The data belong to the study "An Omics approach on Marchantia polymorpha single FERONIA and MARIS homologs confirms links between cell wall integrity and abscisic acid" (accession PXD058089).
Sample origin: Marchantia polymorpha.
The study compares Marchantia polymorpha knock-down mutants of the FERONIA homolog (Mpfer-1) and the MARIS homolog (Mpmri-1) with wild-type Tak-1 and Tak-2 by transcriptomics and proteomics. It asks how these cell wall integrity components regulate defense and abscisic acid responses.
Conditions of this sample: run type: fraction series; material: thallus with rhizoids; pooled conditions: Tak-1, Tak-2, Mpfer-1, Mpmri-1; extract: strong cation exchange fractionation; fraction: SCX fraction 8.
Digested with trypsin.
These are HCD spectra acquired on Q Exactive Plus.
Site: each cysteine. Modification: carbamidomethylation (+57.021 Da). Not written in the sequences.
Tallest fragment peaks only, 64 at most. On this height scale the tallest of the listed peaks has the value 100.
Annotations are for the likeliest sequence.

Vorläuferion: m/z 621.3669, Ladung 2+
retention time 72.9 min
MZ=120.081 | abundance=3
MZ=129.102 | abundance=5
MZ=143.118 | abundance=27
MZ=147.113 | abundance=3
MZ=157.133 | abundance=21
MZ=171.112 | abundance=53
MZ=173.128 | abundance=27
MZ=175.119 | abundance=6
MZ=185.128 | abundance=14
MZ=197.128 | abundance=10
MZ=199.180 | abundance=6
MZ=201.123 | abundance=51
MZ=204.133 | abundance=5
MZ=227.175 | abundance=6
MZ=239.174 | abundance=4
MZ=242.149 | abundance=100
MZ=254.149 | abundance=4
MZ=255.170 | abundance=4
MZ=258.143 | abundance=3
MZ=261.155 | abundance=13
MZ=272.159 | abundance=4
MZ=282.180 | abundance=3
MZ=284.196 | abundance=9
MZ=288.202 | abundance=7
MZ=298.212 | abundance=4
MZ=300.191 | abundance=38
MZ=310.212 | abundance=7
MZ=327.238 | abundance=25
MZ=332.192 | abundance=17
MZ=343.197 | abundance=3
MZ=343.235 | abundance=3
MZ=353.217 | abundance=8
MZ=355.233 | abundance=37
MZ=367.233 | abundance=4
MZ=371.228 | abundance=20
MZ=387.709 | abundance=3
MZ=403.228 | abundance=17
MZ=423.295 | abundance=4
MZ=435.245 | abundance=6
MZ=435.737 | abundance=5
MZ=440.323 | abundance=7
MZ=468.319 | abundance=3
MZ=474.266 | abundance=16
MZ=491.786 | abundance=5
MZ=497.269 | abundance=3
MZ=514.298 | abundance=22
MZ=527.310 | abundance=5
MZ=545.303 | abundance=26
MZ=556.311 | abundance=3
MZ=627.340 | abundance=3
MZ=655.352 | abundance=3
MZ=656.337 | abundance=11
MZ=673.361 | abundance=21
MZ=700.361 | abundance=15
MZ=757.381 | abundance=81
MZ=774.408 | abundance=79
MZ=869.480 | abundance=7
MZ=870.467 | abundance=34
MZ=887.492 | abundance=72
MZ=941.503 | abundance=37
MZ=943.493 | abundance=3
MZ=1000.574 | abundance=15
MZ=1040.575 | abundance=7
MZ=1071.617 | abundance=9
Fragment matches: 129.102 y1-18, 143.118 a2, 147.113 y1, 157.133 LA-28 internal, 171.112 b2, 185.128 LA internal, 199.180 IL-28 internal, 204.133 y2, 227.175 IL internal, 242.149 b3, 261.155 y3, 298.212 LAI internal, 327.238 a4, 332.192 y4, 343.197 LTQ internal, 355.233 b4, 387.709 y9^2, 403.228 y5, 435.245 y10-18^2, 435.737 y10-17^2, 440.323 a5, 468.319 b5, 474.266 y6, 491.786 y11-18^2, 527.310 y12-18^2, 545.303 y7, 656.337 y8-17, 673.361 y8, 757.381 y9-17, 774.408 y9, 869.480 y10-18, 870.467 y10-17, 887.492 y10, 1000.574 y11, 1071.617 y12
ID: GLAILTQAAAAGGK (near certain)
Mods: none; Elemental formula: C54H96N16O17; Mass error: +4.3 ppm; Explained intensity: 71%; Taxon: Marchantia polymorpha; Residues the ladder does not order: G1-L2
Probable second peptide in the scan: SLVALGGEPEIR/2 at m/z 620.85, with 175.119 y1, 201.123 b2, 288.202 y2, 300.191 b3, 371.228 b4, 514.298 y4, 700.361 y6, 941.503 y9, 1040.575 y10